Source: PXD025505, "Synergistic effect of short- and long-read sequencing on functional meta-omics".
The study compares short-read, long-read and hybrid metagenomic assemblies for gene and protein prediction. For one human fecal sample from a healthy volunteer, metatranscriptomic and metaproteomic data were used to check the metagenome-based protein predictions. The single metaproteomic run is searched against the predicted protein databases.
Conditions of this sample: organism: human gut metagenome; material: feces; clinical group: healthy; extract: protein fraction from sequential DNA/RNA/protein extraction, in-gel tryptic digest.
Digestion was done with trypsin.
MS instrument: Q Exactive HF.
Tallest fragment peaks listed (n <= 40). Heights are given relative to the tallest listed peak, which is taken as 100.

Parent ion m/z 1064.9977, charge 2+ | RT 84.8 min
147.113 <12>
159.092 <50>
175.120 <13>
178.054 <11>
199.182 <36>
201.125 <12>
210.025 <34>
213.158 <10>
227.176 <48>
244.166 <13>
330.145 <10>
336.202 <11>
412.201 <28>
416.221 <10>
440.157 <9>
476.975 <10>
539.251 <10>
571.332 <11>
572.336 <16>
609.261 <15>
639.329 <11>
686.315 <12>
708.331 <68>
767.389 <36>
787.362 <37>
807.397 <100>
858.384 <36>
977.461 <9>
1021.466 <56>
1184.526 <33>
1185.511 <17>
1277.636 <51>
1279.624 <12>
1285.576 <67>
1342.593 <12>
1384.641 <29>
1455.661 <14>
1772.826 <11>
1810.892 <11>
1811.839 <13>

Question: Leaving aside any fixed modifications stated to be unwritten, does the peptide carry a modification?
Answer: Modifications to report: none.

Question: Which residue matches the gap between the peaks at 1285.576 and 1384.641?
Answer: A gap of 99.065 fits valine (V), residue mass 99.068.

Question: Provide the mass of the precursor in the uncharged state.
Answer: 2127.981 Da, which is the difference m/z − 1.00728 multiplied by 2.

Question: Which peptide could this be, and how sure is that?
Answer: LLMNSDAVTYYATFDNYK, high, 99%

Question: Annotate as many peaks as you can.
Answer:
147.113  y1
539.251  y4
686.315  y5
787.362  y6
1021.466  y8
1184.526  y9
1285.576  y10
1384.641  y11
227.176  b2
199.182  a2